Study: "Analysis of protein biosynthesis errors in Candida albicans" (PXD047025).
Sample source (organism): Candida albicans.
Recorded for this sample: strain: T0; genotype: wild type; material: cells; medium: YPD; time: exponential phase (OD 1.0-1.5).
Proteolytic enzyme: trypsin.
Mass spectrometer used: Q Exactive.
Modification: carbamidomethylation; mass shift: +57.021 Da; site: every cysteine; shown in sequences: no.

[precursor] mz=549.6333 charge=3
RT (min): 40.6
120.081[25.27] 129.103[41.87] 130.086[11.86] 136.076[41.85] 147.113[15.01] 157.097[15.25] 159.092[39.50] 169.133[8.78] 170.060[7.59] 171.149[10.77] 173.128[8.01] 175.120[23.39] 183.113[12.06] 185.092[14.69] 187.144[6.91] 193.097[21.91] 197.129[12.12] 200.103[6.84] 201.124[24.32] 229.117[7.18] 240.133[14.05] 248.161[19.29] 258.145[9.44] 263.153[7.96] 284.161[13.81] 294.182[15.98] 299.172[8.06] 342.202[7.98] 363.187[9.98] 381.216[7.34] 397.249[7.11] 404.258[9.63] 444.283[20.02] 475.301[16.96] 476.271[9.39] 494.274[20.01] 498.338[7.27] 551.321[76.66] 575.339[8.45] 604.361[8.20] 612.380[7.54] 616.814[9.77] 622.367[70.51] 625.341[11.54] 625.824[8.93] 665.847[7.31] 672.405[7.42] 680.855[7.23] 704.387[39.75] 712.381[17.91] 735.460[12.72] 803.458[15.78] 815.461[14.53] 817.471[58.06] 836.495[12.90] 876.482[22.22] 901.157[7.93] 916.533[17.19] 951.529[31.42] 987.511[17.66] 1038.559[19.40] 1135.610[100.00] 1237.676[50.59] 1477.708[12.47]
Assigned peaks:
- imm F, 120.081
- y(1), 175.120
- b(2), 200.103
- b(3), 299.172
- b(4)-17, 381.216
- y(3), 404.258
- y(4), 475.301
- y(8)(2+), 476.271
- b(5)-18, 494.274
- y(5)-18, 604.361
- y(11)-17(2+), 616.814
- y(5), 622.367
- y(11)(2+), 625.341
- y(6), 735.460
- y(7), 836.495
- y(8), 951.529
- y(9), 1038.559
- y(10), 1135.610
Putative IDs:
  QAVVNPSDTLFATKR - very strong
Mods: none
Monoisotopic mass: 1645.8788 Da
Mass error: -0.4 ppm
Intensity explained: 33%
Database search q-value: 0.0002
From protein: Heat shock protein SSC1, mitochondrial (SSC1, P83784)
Position in protein: 86-100
Precursor neutral mass: 1645.878 Da